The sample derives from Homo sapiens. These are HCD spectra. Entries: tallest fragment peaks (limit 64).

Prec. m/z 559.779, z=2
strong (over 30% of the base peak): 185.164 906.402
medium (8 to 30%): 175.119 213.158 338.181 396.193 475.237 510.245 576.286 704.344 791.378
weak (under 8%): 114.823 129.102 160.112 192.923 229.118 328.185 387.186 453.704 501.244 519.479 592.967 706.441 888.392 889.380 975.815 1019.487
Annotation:
175.119: y(1)
338.181: y(2)
475.237: y(3)
576.286: y(4)
704.344: y(5)
791.378: y(6)
396.193: y(6)^2
906.402: y(7)
453.704: y(7)^2
1019.487: y(8)
510.245: y(8)^2
213.158: b(2)
328.185: b(3)
387.186: y(6)-H2O^2
888.392: y(7)-H2O
889.380: y(7)-NH3
501.244: y(8)-H2O^2
185.164: a(2)
229.118: internal ID
Hits: {"VIDSQTHYR": "99%"}
PTMs: none; Formula: C48H75N15O16; Calculated mass: 1117.5516 Da